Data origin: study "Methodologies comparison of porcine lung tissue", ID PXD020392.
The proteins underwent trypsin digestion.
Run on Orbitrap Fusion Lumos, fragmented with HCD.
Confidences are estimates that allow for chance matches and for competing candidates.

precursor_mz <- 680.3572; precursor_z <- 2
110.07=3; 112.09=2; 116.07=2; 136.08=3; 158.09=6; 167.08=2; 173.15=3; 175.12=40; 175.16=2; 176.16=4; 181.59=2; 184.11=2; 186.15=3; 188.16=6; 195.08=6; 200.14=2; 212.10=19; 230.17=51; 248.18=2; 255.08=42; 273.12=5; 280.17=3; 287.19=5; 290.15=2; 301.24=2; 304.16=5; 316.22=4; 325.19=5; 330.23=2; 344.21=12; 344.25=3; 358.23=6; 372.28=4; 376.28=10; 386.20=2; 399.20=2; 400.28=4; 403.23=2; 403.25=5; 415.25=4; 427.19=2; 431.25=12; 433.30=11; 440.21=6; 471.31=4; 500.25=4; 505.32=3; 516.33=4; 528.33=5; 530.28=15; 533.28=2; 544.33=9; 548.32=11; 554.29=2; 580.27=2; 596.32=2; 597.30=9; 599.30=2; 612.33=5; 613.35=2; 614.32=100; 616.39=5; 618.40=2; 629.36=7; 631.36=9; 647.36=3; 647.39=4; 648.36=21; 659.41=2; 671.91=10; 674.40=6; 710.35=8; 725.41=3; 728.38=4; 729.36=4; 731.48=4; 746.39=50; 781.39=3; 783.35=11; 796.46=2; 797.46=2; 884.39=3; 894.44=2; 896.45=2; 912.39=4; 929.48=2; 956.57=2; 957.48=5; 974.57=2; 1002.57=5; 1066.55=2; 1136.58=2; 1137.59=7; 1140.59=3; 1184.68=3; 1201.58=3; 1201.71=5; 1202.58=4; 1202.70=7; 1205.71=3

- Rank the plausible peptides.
  (tmt)-NSLSDPNIDR (prob. 0.99)

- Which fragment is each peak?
  112.09 [imm(R-NH3)]; 158.09 [y1-NH3]; 175.12 [y1]; 184.11 [PN-CO internal]; 212.10 [PN internal]; 230.17 [cleaved tag]; 273.12 [y2-NH3]; 290.15 [y2]; 316.22 [a1]; 325.19 [PNI internal]; 344.21 [b1]; 386.20 [y3-NH3]; 403.23 [y3]; 403.25 [a2]; 431.25 [b2]; 440.21 [DPNI internal]; 500.25 [y4-NH3]; 516.33 [a3]; 544.33 [b3]; 596.32 [y5-H2O]; 597.30 [y5-NH3]; 613.35 [b4-H2O]; 614.32 [y5]; 631.36 [b4]; 728.38 [b5-H2O]; 729.36 [y6]; 746.39 [b5]; 957.48 [b7]